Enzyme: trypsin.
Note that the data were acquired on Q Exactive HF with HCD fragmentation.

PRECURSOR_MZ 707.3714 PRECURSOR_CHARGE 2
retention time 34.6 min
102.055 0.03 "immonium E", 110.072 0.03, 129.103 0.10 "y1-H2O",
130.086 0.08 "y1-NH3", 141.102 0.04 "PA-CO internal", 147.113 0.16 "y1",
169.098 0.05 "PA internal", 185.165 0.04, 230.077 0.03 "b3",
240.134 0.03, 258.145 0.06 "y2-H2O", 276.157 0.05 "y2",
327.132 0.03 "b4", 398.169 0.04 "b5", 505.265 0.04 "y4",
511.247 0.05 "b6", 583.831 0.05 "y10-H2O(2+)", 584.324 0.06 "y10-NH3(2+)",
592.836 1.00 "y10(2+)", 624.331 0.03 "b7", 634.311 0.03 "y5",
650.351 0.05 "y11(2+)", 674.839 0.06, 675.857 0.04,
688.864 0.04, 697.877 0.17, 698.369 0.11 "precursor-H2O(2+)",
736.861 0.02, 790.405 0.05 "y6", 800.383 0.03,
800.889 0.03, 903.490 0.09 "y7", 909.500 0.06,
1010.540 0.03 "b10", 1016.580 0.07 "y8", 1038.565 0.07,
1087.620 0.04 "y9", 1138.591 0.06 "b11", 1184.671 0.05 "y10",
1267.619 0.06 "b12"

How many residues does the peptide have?
Peptide length = 13 residues.

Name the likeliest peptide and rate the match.
GGDPALIRETQEK
Conf.: very high, 99%
Alternatives: none

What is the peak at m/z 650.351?
What appears at m/z 650.351 is y11(2+), namely the last 11 residues (DPALIRETQEK), charge 2+.

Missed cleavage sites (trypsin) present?
Yes; the enzyme missed 1, after R8.

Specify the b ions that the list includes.
b3, b4, b5, b6, b7, b10, b11 and b12.

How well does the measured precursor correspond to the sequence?
The computed m/z is 707.3703; the error is therefore +1.6 ppm.